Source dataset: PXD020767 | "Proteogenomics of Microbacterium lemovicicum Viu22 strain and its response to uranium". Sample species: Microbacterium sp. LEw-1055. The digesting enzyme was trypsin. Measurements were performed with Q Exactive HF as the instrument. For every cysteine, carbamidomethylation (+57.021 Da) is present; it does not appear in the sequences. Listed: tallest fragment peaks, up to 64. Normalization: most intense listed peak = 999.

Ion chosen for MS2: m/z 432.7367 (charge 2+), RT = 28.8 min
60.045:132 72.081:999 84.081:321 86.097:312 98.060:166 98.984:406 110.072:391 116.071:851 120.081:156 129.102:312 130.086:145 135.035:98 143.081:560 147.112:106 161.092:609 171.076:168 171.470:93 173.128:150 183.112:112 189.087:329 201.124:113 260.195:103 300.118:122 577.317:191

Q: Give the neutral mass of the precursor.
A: The m/z less the proton mass (1.00728), all multiplied by 2, is 863.459 Da.

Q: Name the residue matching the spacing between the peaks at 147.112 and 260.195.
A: Observed difference: 113.083. Matching residue: leucine or isoleucine (L/I). Residue mass: 113.084.

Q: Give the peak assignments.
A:
147.112	y1
260.195	y2
577.317	y5
189.087	b2
129.102	y1-H2O
130.086	y1-NH3
171.076	b2-H2O
60.045	a1
161.092	a2
173.128	int(TV-CO)
183.112	int(TV-H2O)
201.124	int(TV)
72.081	imm V
84.081	imm K-NH3
86.097	imm L/I

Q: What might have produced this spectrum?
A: STVTDTLK (very high)

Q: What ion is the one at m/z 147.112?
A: The m/z 147.112 peak is y1, meaning the last residue (K), charge 1+.

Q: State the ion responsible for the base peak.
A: Peak m/z 72.081 -> imm V: the immonium ion of valine.